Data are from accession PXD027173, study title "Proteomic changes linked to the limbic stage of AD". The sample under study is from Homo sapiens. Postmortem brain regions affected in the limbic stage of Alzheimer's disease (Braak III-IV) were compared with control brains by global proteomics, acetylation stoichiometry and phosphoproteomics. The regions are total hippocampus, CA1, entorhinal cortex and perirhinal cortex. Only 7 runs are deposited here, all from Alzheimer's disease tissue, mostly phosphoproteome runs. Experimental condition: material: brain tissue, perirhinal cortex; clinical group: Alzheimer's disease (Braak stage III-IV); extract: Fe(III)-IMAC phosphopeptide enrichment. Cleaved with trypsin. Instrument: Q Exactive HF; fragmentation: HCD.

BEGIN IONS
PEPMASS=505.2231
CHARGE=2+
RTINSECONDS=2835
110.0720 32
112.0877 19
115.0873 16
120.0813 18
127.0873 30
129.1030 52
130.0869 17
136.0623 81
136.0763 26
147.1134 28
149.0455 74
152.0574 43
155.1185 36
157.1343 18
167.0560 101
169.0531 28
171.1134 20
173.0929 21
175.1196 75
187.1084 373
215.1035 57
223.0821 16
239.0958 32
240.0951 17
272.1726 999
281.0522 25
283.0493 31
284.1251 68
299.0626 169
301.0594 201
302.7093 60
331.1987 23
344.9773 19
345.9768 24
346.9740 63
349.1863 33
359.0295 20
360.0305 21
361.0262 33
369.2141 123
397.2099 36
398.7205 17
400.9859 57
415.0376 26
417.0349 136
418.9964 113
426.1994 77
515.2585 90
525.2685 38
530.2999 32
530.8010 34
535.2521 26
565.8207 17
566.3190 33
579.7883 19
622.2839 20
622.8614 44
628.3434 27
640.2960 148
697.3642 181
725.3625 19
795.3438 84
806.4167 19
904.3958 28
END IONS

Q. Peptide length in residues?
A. 8 amino acid residues.

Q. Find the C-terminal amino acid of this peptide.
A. R (arginine).

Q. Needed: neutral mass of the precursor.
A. 1008.432 Da; that is (m/z − 1.00728) times 2.

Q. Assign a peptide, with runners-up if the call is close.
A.
1. DVS[+79.9663]LQDPR	firm, 99%

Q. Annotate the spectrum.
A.
* 112.0877 = imm. R-17
* 175.1196 = y1
* 187.1084 = a2
* 215.1035 = b2
* 272.1726 = y2
* 284.1251 = b3-98
* 349.1863 = y6-98^2
* 397.2099 = b4-98
* 398.7205 = y7-98^2
* 515.2585 = y4
* 525.2685 = b5-98
* 628.3434 = y5
* 640.2960 = b6-98
* 697.3642 = y6-98
* 795.3438 = y6

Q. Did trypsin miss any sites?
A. Zero missed sites.